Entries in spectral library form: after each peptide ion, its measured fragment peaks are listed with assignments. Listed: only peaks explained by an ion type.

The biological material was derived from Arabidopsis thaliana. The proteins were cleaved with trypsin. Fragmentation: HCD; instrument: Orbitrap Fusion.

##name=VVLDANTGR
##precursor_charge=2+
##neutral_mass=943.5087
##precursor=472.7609
"m/e","Relative intensity","Ion"
"86.096","189","imm(L/I)"
"171.149","848","a2"
"175.119","62","y1"
"185.165","49","internal-VL-CO"
"199.144","374","b2"
"201.122","23","internal-LD-CO"
"213.158","18","internal-VL"
"229.118","71","internal-LD"
"232.140","22","y2"
"333.187","36","y3"
"447.229","68","y4"
"518.267","432","y5"
"616.263","23","y6-NH3"
"633.292","530","y6"
"728.363","40","y7-H2O"
"729.353","23","y7-NH3"
"746.375","999","y7"
"845.444","89","y8"
Estimated probability: 99%

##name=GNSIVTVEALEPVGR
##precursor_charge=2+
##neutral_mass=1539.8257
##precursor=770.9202
"m/e","Relative intensity","Ion"
"172.072","263","b2"
"173.129","167","internal-SI-CO"
"175.119","183","y1"
"201.124","235","internal-SI"
"241.094","747","b3-H2O"
"259.104","586","b3"
"354.177","463","b4-H2O"
"372.188","155","b4"
"411.238","177","y4-NH3"
"428.263","999","y4"
"557.305","431","y5"
"670.380","328","y6"
"741.423","550","y7"
"870.467","920","y8"
"969.531","446","y9"
"1070.580","907","y10"
"1169.648","534","y11"
Estimated probability: 99%